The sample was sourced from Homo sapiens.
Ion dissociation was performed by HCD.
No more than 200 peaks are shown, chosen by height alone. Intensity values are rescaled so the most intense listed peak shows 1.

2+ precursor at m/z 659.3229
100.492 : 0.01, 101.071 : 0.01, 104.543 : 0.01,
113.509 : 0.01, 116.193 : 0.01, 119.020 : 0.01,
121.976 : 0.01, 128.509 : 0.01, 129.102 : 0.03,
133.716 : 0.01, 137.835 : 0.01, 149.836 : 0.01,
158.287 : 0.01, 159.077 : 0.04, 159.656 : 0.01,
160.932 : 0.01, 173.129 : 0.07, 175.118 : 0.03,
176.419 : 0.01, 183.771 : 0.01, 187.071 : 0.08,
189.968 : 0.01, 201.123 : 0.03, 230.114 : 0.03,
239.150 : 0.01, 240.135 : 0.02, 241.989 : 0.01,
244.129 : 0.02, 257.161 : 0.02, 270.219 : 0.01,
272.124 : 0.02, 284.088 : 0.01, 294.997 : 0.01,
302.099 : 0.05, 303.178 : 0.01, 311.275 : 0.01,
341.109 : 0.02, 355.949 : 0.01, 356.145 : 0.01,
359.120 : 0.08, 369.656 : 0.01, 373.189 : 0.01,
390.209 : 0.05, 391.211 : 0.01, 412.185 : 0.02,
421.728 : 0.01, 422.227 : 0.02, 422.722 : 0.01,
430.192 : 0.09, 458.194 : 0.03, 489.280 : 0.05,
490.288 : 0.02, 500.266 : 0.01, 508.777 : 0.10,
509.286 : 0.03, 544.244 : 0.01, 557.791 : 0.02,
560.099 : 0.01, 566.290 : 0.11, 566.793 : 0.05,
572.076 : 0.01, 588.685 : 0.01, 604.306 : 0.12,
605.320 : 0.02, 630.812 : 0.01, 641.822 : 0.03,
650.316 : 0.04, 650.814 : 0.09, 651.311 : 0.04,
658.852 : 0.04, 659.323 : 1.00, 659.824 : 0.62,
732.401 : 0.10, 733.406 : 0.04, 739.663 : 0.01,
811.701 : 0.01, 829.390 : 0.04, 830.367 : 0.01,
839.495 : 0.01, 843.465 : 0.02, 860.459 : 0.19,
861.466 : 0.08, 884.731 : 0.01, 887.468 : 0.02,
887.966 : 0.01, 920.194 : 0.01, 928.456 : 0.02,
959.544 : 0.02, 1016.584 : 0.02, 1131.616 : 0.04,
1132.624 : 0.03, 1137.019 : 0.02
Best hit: GEN[Deamidated]GVQKDVSQR - 99%
Modifications: deamidation on N3
Formula: C52H88N18O22
Theoretical neutral mass: 1316.6321 Da
Error: -0.6 ppm
Protein: Semenogelin-1 (SEMG1, P04279)
Organism: Homo sapiens
Marked peaks: 175.118 (y1) | 303.178 (y2) | 390.209 (y3) | 489.280 (y4) | 604.306 (y5) | 732.401 (y6) | 860.459 (y7) | 508.777 (y9²⁺) | 566.290 (y10²⁺) | 630.812 (y11²⁺) | 187.071 (b2) | 302.099 (b3) | 359.120 (b4) | 458.194 (b5) | 421.728 (y7-H2O²⁺) | 500.266 (y9-NH3²⁺) | 284.088 (b3-H2O) | 341.109 (b4-H2O) | 159.077 (a2) | 430.192 (a5) | 650.316 (precursor-H2O²⁺) | 650.814 (precursor-NH3²⁺) | 659.323 (precursor²⁺) | 244.129 (internal KD) | 257.161 (internal QK) | 272.124 (internal N[Deamidated]GV) | 101.071 (Q immonium) | 391.211 (y3 iso1) | 566.793 (y10²⁺ iso1) | 651.311 (precursor-NH3²⁺ iso1) | 659.824 (precursor²⁺ iso1) | 733.406 (y6 iso1) | 861.466 (y7 iso1)